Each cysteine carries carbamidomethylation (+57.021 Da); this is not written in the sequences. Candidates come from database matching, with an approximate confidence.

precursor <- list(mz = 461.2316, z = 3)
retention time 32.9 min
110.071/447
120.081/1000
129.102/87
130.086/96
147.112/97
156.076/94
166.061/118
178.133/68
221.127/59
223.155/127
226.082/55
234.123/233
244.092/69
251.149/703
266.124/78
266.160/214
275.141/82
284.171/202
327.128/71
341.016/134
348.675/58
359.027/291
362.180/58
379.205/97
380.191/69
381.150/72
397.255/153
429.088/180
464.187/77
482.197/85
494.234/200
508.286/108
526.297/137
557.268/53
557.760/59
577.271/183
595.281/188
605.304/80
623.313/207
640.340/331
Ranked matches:
#1 LHQDTFNQ(deam)LHK (95%)
#2 LHQDTFN(deam)QLHK (5%)
Mods: deamidation on Q8
Chemical formula: C61H92N18O19
Intensity explained: 76%
Source protein: Beta-galactosidase-1-like protein 3 (GLB1L3, Q8NCI6)
Residues: 280-290
Taxon: Homo sapiens
Observed mass: 1380.673 Da
Identified fragments (top candidate):
110.071/447 [Imm-H]
120.081/1000 [Imm-F]
129.102/87 [y1-H2O]
130.086/96 [y1-NH3]
147.112/97 [y1]
156.076/94 [?]
166.061/118 [?]
178.133/68 [?]
221.127/59 [?]
223.155/127 [a2]
226.082/55 [?]
234.123/233 [?]
244.092/69 [int. QD]
251.149/703 [b2]
266.124/78 [int. HQ]
266.160/214 [y2-H2O]
275.141/82 [?]
284.171/202 [y2]
327.128/71 [?]
341.016/134 [?]
348.675/58 [?]
359.027/291 [?]
362.180/58 [b3-NH3]
379.205/97 [b3]
380.191/69 [int. Q(deam)LH]
381.150/72 [int. HQD]
397.255/153 [y3]
429.088/180 [?]
464.187/77 [?]
482.197/85 [int. HQDT]
494.234/200 [b4]
508.286/108 [y4-H2O]
526.297/137 [y4]
557.268/53 [y9-H2O++]
557.760/59 [y9-NH3++]
577.271/183 [b5-H2O]
595.281/188 [b5]
605.304/80 [?]
623.313/207 [y5-NH3]
640.340/331 [y5]

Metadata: Organism of origin: Homo sapiens. Peptides were produced with trypsin as the protease. Fragmentation: HCD.